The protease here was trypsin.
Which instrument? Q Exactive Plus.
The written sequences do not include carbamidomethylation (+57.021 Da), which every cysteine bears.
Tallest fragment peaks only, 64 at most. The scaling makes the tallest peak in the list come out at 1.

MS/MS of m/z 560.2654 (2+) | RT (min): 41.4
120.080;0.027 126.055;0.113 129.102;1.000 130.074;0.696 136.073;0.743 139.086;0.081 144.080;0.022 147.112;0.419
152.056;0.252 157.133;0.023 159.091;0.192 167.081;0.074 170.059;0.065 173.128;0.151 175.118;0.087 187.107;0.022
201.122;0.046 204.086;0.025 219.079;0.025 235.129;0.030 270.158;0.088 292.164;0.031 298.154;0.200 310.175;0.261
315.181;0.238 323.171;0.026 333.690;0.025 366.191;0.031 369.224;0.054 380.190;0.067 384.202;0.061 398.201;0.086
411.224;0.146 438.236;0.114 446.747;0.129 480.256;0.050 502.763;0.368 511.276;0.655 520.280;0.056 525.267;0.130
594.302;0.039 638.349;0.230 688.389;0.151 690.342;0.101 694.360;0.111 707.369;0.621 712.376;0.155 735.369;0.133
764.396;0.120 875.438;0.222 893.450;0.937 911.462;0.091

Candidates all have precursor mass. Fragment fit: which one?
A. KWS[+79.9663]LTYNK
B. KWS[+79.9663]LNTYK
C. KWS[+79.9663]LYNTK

Best fit: B

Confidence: 99%
Peaks accounted for: y1-18 129.102 | y1 147.112 | immonium W 159.091 | y2-18 292.164 | b2-17 298.154 | y2 310.175 | b2 315.181 | b3-98 384.202 | y3 411.224 | precursor-98^2 511.276 | y4 525.267 | y5 638.349 | y6-98 707.369 | b6-98 712.376 | b7-98 875.438 | y7-98 893.450